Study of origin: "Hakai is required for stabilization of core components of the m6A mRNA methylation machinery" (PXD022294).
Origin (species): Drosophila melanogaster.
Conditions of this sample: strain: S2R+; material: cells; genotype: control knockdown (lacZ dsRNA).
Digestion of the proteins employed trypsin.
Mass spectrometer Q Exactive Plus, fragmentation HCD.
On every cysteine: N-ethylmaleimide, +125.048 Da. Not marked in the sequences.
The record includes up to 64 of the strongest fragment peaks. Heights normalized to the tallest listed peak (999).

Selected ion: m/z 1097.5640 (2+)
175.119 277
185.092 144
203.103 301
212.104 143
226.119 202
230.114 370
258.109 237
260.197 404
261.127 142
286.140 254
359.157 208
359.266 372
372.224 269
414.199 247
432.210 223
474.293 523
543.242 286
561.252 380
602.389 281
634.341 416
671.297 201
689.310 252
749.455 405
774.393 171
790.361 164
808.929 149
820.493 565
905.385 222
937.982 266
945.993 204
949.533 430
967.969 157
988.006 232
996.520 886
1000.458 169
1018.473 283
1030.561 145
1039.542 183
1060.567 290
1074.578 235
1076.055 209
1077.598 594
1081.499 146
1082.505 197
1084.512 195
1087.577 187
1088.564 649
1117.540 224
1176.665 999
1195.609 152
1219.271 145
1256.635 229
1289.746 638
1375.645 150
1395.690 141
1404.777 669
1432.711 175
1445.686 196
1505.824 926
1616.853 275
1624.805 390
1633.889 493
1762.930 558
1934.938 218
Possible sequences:
1. TTTQEQTDIVQEAFKDVLK	0.99
Molecular formula: C95H156N24O35
Calculated mass: 2193.1165 Da
Error: -1.4 ppm
Intensity explained: 77%
Protein match: Methionine--tRNA ligase, cytoplasmic (MetRS, A1ZBE9)
Position in protein: 347-365
Neutral mass: 2193.113 Da
Assigned peaks: b2-H2O (185.092); b2 (203.103); int. TQ-H2O (212.104); int. TQ (230.114); int. QE (258.109); y2 (260.197); b3-H2O (286.140); int. TQE (359.157); y3 (359.266); b4-H2O (414.199); b4 (432.210); y4 (474.293); b5-H2O (543.242); b5 (561.252); y5 (602.389); b6-H2O (671.297); b6 (689.310); y6 (749.455); b7 (790.361); y14-NH3^2+ (808.929); y7 (820.493); b8 (905.385); y16^2+ (945.993); y8 (949.533); b17^2+ (967.969); y17-NH3^2+ (988.006); y17^2+ (996.520); b9-H2O (1000.458); b9 (1018.473); y9-NH3 (1060.567); y9 (1077.598); parent-H2O^2+ (1088.564); b10 (1117.540); y10 (1176.665); y11 (1289.746); y12 (1404.777); b13 (1445.686); y13 (1505.824); y14-NH3 (1616.853); y14 (1633.889); y15 (1762.930); b17 (1934.938)